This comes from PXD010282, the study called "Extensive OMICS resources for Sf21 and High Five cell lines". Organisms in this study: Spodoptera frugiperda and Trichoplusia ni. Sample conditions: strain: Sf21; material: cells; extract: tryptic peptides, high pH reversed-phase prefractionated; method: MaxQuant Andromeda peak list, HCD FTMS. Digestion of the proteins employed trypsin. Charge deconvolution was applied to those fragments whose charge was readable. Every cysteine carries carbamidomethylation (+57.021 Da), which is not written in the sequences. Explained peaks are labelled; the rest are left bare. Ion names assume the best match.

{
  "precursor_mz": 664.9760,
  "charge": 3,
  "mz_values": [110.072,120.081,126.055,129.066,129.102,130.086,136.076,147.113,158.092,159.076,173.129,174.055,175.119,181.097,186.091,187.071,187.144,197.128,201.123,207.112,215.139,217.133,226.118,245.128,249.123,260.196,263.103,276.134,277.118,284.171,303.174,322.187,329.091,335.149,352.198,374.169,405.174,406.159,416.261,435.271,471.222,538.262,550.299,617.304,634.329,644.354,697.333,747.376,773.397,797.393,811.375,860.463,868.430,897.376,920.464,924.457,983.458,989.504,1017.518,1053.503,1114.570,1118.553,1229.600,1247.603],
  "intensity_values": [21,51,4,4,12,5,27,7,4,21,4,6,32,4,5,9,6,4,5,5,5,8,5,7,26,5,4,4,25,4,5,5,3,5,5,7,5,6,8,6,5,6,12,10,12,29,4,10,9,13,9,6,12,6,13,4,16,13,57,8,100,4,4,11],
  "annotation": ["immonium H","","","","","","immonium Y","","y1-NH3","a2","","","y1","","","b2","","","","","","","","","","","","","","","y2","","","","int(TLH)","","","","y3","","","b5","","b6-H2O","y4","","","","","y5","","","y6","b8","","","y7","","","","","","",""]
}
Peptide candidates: {"DATLHPM(ox)DIDAYW(diox)LQR": "75%", "DATLHP(ox)MDIDAYW(diox)LQR": "15%"}
Observed mass: 1991.906 Da